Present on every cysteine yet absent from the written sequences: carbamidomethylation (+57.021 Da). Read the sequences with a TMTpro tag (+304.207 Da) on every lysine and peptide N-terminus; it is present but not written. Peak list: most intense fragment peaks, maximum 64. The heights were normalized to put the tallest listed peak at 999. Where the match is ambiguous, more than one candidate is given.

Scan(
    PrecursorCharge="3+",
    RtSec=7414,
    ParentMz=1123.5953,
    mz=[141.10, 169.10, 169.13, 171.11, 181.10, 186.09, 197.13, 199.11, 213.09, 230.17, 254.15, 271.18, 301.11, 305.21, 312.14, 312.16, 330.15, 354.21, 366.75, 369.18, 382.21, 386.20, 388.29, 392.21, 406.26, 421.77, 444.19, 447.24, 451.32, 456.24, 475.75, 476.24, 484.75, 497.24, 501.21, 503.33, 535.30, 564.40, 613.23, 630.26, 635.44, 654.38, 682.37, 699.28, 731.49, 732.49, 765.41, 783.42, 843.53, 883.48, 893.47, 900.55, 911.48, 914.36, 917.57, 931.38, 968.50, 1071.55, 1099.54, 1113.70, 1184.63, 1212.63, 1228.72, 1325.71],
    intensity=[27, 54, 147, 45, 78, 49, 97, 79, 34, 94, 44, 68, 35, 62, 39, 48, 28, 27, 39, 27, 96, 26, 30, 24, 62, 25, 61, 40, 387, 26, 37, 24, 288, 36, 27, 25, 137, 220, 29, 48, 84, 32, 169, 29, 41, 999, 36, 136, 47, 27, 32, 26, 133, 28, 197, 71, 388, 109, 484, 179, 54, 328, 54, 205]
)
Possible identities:
1) TEFTQGMILPTMNGESVDPVGQPALK [very strong]
Formula: C136[13C]14H244N32[15N]4O46S2
Monoisotopic mass: 3367.7653 Da
Share of listed intensity explained: 85%
Backbone bonds with an ion: 16 of 25
Fragment matches: 141.10 PA-CO internal; 169.10 PA internal; 169.13 PV-CO internal; 171.11 PT-CO internal; 181.10 PT-H2O internal; 186.09 QG internal; 197.13 PV internal; 199.11 PT internal; 213.09 DP internal; 254.15 PVG internal; 301.11 NGE internal; 305.21 tag ion; 312.14 PTM-H2O internal; 312.16 VDP internal; 330.15 PTM internal; 366.75 y4 2+; 369.18 DPVG internal; 382.21 PVGQ internal; 406.26 b1; 444.19 PTMN internal; 451.32 y1; 501.21 PTMNG internal; 535.30 b2; 564.40 y2; 630.26 PTMNGE internal; 635.44 y3; 654.38 a3; 682.37 b3; 732.49 y4; 765.41 b4-H2O; 783.42 b4; 843.53 y5-NH3; 883.48 a5; 893.47 b5-H2O; 900.55 y6-NH3; 911.48 b5; 917.57 y6; 968.50 b6; 1071.55 a7; 1099.54 b7; 1113.70 y8; 1184.63 a8; 1212.63 b8; 1228.72 y9; 1325.71 b9

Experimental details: Sample species: Homo sapiens. The peptides result from digestion with trypsin. Fragmentation: HCD; instrument: Orbitrap Exploris 480.